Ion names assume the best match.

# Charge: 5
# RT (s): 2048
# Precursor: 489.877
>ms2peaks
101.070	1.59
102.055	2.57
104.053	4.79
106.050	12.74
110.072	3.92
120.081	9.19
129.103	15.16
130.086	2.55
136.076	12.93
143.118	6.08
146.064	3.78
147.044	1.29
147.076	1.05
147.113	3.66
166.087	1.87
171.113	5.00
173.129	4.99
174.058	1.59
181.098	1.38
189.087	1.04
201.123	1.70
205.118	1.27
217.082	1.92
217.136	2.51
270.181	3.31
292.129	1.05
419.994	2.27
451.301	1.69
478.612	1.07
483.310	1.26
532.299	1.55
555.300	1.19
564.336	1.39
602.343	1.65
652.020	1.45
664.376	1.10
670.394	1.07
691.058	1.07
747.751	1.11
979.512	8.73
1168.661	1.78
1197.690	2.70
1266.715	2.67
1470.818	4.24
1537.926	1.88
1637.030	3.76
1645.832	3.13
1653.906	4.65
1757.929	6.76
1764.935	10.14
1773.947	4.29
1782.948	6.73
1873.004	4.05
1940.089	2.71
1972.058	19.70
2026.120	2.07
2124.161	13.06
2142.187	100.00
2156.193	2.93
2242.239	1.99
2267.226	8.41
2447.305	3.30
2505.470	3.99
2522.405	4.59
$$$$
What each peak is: 102.055: Imm-E, 106.050: y1, 143.118: a2, 171.113: b2, 189.087: SE-CO internal, 205.118: y2, 217.082: SE internal, 270.181: b3, 747.751: b21^3, 1537.926: b14, 1637.030: b15, 1940.089: b18, 2124.161: b20-H2O, 2142.187: b20
Potential peptides:
  AVVVKKIETRDGKLVSESSDVVS (fairly confident, 90%)
Modifications: none | Chemical formula: C105H185N29O37 | Calculated monoisotopic mass: 2444.3486 Da | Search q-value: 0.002 | Protein: Keratin, type II cytoskeletal 8 (Krt8, P11679) | Position in protein: 467-489 | Precursor neutral mass: 2444.349 Da | Residues whose order the peaks leave open: A1-V2, V4-L14, S16-S18, S19-D20

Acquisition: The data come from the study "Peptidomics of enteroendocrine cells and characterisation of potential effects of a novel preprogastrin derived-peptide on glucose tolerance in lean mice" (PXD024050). Biological source: Mus musculus. The peptides under study were measured in the absence of a protease digestion step. The instrument in this experiment was Q Exactive.